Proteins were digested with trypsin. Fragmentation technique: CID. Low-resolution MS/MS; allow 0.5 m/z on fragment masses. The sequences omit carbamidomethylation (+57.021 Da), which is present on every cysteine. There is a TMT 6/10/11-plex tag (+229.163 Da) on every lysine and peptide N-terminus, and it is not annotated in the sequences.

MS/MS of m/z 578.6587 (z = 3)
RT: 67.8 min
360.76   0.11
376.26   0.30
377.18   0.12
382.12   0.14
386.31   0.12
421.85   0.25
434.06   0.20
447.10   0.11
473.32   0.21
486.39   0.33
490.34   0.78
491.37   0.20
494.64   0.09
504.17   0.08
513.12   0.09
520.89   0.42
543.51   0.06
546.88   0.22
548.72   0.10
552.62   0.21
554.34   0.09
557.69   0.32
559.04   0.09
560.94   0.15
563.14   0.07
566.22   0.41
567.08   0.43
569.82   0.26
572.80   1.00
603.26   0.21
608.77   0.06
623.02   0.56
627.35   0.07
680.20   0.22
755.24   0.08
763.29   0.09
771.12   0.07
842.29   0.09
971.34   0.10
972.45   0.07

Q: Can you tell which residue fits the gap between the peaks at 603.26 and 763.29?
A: The gap equals 160.03 and corresponds to cysteine (C) with carbamidomethylation, which has a residue mass of 160.03.

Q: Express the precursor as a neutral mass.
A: The neutral mass is 1732.954 Da, from (m/z − 1.00728) × 3.

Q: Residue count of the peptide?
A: Length: 11 residues.

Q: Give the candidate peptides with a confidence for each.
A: LQTQAAECLNK
Estimated confidence: confident, 99%

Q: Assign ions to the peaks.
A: y1 (376.26); b5(2+) (386.31); b6(2+) (421.85); y5(2+) (447.10); y2-17 or y6-18(2+) (473.32); b7(2+) (486.39); y2 (490.34); y2 13C (491.37); b3-18 (554.34); b8(2+) (566.22); p-18(3+) (572.80); y3 (603.26); b9(2+) (623.02); b10(2+) (680.20); y4 (763.29); b6 (842.29); b7 (971.34); b7 13C (972.45)

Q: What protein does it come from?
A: Protein FAM184B (Fam184b, Q0KK56), residues 566 to 576.

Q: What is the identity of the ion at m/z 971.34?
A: m/z: 971.34 | Ion: b7 | Description: the first 7 residues (LQTQAAE), charge 1+

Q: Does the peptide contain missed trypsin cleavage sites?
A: No missed cleavages.